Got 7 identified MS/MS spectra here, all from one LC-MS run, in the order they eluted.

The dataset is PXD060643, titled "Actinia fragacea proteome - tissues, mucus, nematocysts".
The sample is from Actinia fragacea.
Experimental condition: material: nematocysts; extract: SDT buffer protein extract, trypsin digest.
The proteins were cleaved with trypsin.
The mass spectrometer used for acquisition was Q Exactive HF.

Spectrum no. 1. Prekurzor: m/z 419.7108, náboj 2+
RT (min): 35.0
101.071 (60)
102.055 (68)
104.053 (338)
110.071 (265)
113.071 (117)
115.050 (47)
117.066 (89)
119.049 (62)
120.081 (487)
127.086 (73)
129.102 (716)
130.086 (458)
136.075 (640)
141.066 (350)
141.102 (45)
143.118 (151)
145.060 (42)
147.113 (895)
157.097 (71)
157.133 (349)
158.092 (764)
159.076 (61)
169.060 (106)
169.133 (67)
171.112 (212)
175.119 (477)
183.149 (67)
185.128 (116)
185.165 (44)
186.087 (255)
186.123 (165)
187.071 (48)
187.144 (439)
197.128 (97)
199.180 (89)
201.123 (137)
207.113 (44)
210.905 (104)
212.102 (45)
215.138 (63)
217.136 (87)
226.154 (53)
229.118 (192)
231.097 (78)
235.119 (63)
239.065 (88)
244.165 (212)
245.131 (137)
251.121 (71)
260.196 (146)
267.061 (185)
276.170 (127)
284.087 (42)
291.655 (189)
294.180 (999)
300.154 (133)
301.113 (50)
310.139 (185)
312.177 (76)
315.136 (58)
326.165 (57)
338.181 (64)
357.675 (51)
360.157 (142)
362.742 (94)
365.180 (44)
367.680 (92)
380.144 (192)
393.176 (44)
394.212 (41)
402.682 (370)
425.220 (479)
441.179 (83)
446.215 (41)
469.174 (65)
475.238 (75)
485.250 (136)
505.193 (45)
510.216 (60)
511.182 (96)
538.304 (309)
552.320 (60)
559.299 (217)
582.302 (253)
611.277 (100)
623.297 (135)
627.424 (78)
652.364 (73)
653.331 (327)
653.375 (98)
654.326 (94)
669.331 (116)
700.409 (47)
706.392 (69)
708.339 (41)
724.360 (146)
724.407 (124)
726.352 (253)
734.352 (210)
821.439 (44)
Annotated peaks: 147.113 y1 +K, 294.180 y2 +F, 425.220 y3 +M, 538.304 y4 +L, 653.331 y5 +D, 186.087 b2 +NA, 301.113 b3 +D, 129.102 y1-H2O, 130.086 y1-NH3, 276.170 y2-H2O, 169.060 b2-NH3, 284.087 b3-NH3, 158.092 a2, 300.154 int(ADL), 360.157 int(DLM), 104.053 imm M, 120.081 imm F
Peptide: NADLMFK 0.99

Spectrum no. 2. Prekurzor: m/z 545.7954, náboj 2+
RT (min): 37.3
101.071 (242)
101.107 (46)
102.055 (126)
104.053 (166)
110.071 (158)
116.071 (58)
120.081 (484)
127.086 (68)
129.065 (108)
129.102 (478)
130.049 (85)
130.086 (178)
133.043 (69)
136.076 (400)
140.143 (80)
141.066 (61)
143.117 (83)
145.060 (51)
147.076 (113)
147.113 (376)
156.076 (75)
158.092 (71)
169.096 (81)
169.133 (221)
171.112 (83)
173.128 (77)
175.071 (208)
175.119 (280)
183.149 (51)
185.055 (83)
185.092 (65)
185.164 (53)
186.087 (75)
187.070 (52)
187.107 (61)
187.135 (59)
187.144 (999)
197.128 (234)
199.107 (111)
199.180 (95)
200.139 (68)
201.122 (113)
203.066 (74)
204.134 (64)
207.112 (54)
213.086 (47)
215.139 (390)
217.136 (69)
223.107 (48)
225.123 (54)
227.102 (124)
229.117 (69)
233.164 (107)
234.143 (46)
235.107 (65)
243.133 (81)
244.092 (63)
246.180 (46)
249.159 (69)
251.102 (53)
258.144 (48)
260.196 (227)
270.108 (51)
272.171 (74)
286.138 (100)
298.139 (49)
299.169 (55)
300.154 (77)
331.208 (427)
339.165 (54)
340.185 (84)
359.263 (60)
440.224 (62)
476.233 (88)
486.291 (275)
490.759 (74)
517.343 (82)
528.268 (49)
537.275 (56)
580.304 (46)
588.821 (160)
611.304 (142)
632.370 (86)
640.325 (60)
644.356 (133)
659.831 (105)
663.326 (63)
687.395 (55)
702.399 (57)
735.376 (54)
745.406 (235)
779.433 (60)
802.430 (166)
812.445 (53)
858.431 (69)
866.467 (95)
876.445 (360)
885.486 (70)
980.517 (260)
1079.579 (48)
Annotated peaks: 147.113 y1 +K, 260.196 y2 +L, 486.291 y4 +PE, 644.356 y6 +SA, 745.406 y7 +T, 876.445 y8 +M, 215.139 b2 +TI, 129.102 y1-H2O, 130.086 y1-NH3, 858.431 y8-H2O, 197.128 b2-H2O, 187.144 a2, 537.275 prec-NH3^2, 298.139 int(APE), 340.185 int(PEL), 101.107 imm K, 102.055 imm E, 104.053 imm M
Peptide: TIMTSAPELK 0.99

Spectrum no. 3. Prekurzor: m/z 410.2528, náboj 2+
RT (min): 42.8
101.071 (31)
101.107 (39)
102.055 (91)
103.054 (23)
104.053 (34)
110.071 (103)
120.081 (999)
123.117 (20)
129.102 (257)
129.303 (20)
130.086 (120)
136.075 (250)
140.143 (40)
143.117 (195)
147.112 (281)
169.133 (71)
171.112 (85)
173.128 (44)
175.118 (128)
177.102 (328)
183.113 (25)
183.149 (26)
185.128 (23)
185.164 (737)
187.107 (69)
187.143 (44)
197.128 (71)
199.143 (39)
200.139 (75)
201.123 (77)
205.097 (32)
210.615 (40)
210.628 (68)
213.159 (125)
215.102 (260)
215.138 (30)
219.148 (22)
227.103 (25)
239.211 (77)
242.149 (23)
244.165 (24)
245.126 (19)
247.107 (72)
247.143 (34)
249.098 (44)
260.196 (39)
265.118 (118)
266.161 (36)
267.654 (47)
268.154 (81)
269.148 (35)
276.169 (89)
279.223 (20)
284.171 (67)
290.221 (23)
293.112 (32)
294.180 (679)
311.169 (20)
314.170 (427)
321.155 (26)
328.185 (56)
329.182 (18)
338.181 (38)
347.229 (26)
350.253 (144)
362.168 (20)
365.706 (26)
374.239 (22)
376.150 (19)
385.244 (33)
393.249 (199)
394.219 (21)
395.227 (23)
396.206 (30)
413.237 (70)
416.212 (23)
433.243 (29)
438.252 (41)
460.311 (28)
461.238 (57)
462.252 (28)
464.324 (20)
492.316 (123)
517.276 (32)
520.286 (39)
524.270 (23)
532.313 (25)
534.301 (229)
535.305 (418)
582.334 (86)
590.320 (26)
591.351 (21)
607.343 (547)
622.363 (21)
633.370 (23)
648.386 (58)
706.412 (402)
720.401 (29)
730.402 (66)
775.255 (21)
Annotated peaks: 147.112 y1 +K, 294.180 y2 +F, 393.249 y3 +V, 492.316 y4 +V, 607.343 y5 +D, 706.412 y6 +V, 213.159 b2 +IV, 328.185 b3 +D, 129.102 y1-H2O, 130.086 y1-NH3, 276.169 y2-H2O, 590.320 y5-NH3, 185.164 a2, 187.107 int(VD-CO), 199.143 int(VV), 215.102 int(VD), 219.148 int(VF-CO), 247.143 int(VF), 314.170 int(VDV), 413.237 int(VDVV), 461.238 int(DVVF), 101.107 imm K, 120.081 imm F
Peptide: IVDVVFK 0.99

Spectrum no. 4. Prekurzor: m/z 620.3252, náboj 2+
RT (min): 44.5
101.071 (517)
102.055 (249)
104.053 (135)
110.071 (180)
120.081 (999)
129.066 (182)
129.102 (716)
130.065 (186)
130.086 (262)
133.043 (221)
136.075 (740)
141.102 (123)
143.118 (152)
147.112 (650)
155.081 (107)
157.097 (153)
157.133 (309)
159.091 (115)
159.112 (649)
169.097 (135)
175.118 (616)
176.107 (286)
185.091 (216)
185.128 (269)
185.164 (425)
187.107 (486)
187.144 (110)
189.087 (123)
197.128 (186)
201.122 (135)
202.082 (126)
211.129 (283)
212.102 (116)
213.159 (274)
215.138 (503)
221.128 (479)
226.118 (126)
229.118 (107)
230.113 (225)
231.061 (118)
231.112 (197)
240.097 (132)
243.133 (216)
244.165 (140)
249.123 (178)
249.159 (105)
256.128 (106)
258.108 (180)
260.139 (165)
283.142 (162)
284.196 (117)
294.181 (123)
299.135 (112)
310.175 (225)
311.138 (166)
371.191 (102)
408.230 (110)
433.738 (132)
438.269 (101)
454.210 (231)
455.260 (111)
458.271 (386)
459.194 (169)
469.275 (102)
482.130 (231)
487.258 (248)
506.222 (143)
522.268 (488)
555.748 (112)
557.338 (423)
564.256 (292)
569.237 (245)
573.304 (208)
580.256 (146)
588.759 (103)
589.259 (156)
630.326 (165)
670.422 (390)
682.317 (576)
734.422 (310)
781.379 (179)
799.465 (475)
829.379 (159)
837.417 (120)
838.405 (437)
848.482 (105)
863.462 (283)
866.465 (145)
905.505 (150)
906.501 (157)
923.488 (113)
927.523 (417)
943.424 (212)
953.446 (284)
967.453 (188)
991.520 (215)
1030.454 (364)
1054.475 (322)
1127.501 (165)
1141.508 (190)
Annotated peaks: 175.118 y1 +R, 522.268 y4 +SIM[Oxidation], 734.422 y6 +LV, 863.462 y7 +E, 991.520 y8 +Q, 249.123 b2 +FT, 506.222 b4 +QE, 458.271 y4-CH4SO, 557.338 y5-CH4SO, 670.422 y6-CH4SO, 799.465 y7-CH4SO, 927.523 y8-CH4SO, 487.258 y8-H2O^2, 231.112 b2-H2O, 221.128 a2, 101.071 imm Q, 102.055 imm E, 104.053 imm M, 120.081 imm F
Peptide: FTQELVSIM[Oxidation]R 0.99
Probable co-eluting peptide: VSSEGVIDC[Carbamidomethyl]FK, charge 2, m/z 620.80; its peaks: 147.112 y1, 187.107 b2, 294.181 y2, 454.210 y3, 569.237 y4, 682.317 y5, 838.405 y7, 967.453 y8, 1141.508 y10

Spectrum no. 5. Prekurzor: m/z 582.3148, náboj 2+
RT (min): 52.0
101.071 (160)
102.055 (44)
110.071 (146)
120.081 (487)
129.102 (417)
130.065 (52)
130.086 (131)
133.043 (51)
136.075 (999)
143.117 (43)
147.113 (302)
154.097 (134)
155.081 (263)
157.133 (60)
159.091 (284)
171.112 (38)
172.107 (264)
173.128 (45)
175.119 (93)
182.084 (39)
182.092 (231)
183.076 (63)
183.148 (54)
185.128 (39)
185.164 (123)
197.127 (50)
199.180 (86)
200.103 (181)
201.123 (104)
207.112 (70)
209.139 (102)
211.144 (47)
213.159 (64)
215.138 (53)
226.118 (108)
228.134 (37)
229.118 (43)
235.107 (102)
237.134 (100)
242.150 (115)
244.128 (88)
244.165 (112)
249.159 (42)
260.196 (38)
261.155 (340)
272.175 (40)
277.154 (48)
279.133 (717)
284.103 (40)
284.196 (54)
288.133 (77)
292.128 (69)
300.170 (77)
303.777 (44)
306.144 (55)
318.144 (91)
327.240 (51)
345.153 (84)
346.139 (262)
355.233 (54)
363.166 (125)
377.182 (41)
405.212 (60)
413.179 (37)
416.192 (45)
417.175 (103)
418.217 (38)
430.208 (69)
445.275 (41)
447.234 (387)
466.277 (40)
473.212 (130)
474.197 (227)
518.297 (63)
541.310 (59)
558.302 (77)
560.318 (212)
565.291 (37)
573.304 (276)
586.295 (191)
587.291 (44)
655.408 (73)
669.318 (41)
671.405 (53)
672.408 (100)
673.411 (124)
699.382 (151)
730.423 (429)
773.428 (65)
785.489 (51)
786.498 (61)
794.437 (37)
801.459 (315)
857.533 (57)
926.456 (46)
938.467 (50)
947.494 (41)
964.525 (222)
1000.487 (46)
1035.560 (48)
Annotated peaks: 147.113 y1 +K, 261.155 y2 +N, 447.234 y3 +W, 560.318 y4 +L, 730.423 y6 +GL, 801.459 y7 +A, 964.525 y8 +Y, 1035.560 y9 +A, 200.103 b2 +QA, 363.166 b3 +Y, 129.102 y1-H2O, 130.086 y1-NH3, 244.128 y2-NH3, 430.208 y3-NH3, 947.494 y8-NH3, 182.092 b2-H2O, 183.076 b2-NH3, 345.153 b3-H2O, 346.139 b3-NH3, 416.192 b4-H2O, 417.175 b4-NH3, 473.212 b5-H2O, 474.197 b5-NH3, 586.295 b6-H2O, 699.382 b7-H2O, 1000.487 b9-NH3, 101.071 a1, 172.107 a2, 573.304 prec-H2O^2, 143.117 int(GL-CO), 171.112 int(GL), 207.112 int(AY-CO), 235.107 int(AY), 242.150 int(AGL), 272.175 int(LW-CO), 284.196 int(GLL), 292.128 int(YAG), 300.170 int(LW), 306.144 int(AYA), 355.233 int(AGLL), 405.212 int(YAGL), 136.075 imm Y, 159.091 imm W
Peptide: QAYAGLLWNK 0.99

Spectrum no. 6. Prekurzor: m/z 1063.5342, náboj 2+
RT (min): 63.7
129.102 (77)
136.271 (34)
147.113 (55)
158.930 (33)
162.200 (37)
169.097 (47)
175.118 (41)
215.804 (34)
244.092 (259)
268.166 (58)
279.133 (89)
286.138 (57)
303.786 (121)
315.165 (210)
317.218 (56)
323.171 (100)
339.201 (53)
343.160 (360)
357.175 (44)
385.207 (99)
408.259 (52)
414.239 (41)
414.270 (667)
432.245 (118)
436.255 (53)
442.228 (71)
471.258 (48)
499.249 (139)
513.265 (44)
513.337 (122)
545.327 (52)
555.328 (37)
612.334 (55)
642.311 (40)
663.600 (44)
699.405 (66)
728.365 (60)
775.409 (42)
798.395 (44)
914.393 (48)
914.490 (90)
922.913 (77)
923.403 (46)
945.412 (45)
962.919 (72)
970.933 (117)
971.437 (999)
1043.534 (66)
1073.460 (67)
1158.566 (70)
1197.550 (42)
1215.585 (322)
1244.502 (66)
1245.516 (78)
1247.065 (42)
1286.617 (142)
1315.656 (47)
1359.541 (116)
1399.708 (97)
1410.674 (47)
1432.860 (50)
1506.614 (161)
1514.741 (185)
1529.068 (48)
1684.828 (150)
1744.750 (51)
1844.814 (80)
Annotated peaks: 147.113 y1 +K, 317.218 y3 +AV, 414.270 y4 +P, 513.337 y5 +V, 699.405 y7 +GE, 914.490 y9 +SQ, 1043.534 y10 +E, 1158.566 y11 +D, 1215.585 y12 +G, 1286.617 y13 +A, 1399.708 y14 +L, 1514.741 y15 +D, 1684.828 y17 +GI, 244.092 b3 +DAG, 343.160 b4 +V, 442.228 b5 +V, 499.249 b6 +G, 612.334 b7 +I, 129.102 y1-H2O, 315.165 a4, 471.258 a6, 169.097 int(PA), 268.166 int(VPA), 286.138 int(GID), 357.175 int(DLAG), 385.207 int(VGID)
Peptide: DAGVVGIDLAGDESQGEVPAVK 0.99

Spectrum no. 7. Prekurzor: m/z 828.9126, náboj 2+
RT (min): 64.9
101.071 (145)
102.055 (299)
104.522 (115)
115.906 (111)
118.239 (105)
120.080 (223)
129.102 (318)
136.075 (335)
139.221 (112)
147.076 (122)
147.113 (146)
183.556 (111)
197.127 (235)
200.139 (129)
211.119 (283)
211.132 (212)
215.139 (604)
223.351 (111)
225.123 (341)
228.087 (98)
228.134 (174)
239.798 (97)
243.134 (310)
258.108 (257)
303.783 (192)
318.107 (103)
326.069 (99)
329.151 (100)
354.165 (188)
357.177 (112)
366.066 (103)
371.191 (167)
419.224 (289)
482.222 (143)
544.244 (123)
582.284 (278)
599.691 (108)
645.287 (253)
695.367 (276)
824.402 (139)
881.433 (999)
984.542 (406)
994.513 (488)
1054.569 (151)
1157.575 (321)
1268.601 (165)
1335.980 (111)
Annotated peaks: 147.113 y1 +K, 419.224 y4 +SQG, 582.284 y5 +Y, 695.367 y6 +L, 824.402 y7 +E, 881.433 y8 +G, 994.513 y9 +I, 1157.575 y10 +Y, 243.134 b2 +EL, 129.102 y1-H2O, 1268.601 y11-NH3, 225.123 b2-H2O, 354.165 b3-H2O, 482.222 b4-H2O, 645.287 b5-H2O, 102.055 a1, 215.139 a2, 258.108 int(EQ), 371.191 int(LEQ), 101.071 imm Q, 136.075 imm Y
Peptide: ELEQYIGELYSQGK 0.99